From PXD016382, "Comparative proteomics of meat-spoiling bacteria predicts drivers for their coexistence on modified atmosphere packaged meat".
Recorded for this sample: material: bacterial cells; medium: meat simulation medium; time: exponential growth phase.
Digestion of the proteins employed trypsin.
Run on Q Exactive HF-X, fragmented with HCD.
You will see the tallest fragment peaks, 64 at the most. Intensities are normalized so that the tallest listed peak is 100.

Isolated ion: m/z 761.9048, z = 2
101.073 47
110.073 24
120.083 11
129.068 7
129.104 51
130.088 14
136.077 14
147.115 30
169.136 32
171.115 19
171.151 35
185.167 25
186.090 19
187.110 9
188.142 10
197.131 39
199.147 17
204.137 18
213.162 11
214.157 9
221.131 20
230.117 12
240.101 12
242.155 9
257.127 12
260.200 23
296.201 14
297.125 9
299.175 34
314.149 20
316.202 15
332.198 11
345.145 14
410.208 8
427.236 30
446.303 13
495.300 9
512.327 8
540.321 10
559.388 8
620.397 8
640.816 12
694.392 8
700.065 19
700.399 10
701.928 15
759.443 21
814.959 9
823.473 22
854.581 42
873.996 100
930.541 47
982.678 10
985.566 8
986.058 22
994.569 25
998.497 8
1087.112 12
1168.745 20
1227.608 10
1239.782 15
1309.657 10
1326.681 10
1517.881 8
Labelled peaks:
y(1) 147.115
y(8) 998.497
y(10) 1227.608
y(11) 1326.681
b(2) 197.131
b(3) 296.201
y(1)-H2O 129.104
y(1)-NH3 130.088
y(11)-NH3 1309.657
a(2) 169.136
immonium Q 101.073
immonium F 120.083
Putative peptide: PVVTQFTLTEMEK
Assignment confidence: 65%
Other candidates: other (prob. 35%)
Observed mass: 1521.795 Da